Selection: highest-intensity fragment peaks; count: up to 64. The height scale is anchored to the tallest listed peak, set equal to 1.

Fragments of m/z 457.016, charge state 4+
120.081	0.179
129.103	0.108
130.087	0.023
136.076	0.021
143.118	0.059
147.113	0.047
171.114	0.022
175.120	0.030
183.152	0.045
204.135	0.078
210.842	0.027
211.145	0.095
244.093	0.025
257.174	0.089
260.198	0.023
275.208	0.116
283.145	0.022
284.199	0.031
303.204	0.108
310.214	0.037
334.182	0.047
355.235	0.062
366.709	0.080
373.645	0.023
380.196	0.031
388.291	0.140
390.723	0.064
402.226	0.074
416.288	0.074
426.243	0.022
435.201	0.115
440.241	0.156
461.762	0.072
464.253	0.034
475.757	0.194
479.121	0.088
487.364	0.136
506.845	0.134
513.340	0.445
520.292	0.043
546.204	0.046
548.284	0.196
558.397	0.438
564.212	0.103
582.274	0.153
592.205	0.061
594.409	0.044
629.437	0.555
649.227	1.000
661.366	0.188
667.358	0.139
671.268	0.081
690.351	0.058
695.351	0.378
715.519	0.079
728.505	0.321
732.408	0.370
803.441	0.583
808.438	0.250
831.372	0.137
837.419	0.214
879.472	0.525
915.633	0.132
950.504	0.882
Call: FPAHELIAAM[Oxidation]VAAVLKK
Probability: 0.99
PTMs: oxidation on M10; Chemical formula: C85H141N21O21S; Bonds covered: 12 of 16; From protein: Pyrophosphate--fructose 6-phosphate 1-phosphotransferase (BN1205_067980, B9Q857)
Peak annotations: 120.081 -> imm(F), 129.103 -> y1-H2O, 130.087 -> y1-NH3, 143.118 -> internal VA-CO, 147.113 -> y1, 171.114 -> internal VA, 275.208 -> y2, 284.199 -> internal AVL, 355.235 -> internal AAVL, 380.196 -> internal HEL, 388.291 -> y3, 435.201 -> internal PAHE, 440.241 -> b8^2+, 475.757 -> b9^2+, 487.364 -> y4, 548.284 -> internal PAHEL, 558.397 -> y5, 582.274 -> b5, 629.437 -> y6, 661.366 -> internal PAHELI, 667.358 -> a6, 695.351 -> b6, 728.505 -> y7, 808.438 -> b7, 879.472 -> b8, 950.504 -> b9

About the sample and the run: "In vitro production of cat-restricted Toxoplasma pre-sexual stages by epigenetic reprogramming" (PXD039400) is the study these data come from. Species listed for the study: Homo sapiens and Toxoplasma gondii RH. Experimental condition: strain: RH AP2XII-1 mAID / AP2XI-2 mAID; material: infected human foreskin fibroblast cells; genotype: AP2XII-1 and AP2XI-2 conditional double knockdown (auxin-inducible degron); treatment: indole-3-acetic acid (AP2 depletion); time: 48 h; medium: DMEM with 10% fetal bovine serum. Enzymatic digestion was performed using trypsin. The instrument was Q Exactive HF.